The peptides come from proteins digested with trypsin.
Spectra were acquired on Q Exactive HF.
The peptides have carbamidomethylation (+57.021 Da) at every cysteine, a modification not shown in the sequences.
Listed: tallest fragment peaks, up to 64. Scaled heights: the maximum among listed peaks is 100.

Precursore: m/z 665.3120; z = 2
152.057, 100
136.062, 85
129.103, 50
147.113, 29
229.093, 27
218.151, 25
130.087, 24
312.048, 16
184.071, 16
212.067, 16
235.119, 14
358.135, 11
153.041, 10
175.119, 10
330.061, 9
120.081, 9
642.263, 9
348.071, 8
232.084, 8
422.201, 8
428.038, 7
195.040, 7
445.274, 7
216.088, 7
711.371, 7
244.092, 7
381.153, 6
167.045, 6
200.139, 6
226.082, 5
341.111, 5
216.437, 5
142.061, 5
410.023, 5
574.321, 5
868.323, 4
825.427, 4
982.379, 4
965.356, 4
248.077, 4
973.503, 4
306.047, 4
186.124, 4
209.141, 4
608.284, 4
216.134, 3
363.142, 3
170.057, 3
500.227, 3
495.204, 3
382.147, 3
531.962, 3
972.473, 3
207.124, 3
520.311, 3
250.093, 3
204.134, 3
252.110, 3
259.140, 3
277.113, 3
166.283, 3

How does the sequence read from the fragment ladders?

Precursor m/z = 665.3120, charge = 2+, neutral mass = 1328.609 Da.

y ions read from the C-terminal end; the starting point is water plus a proton (19.018):
y1 147.113: +128.095 = K
y2 218.151: +71.038 = A
y4 445.274: +227.123 = a gap, perhaps A + R, or L/I + N, or Q + V
y5 574.321: +129.047 = E
y6 711.371: +137.050 = H
y7 825.427: +114.056 = N
Beyond the last y ion, up to the whole peptide (MH+): 504.19 = a gap that this step does not resolve

From the N-terminus, the b series, with one proton (1.007) as its origin:
b2 229.093: +228.086 = a gap, perhaps M + P, or N + N
b3 358.135: +129.042 = E

Between the cleavages of b 358.135 and y 825.427, by the precursor mass: 147.06 = F

These steps get as far as <228.086>EFNHE<227.123>AK, leaving the gaps open.

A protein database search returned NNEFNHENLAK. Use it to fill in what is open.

Gap 228.086 -> NN (228.086)
Gap 227.123 -> NL (227.127)
Its calculated mass is 1328.611 Da, and the precursor gives 1328.609.

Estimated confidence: very strong, 99%
Identified fragments: {"y1-H2O": 129.10, "y1": 147.11, "b2": 229.09, "y2": 218.15, "y1-NH3": 130.09, "b2-NH3": 212.07, "b3": 358.14, "immonium F": 120.08, "y4": 445.27, "y6": 711.37, "internal NHE": 381.15, "y2-H2O": 200.14, "b3-NH3": 341.11, "y5": 574.32, "b7-NH3": 868.32, "y7": 825.43, "b8-NH3": 982.38, "y10²⁺": 608.28, "internal NHE-H2O": 363.14, "y8": 972.47}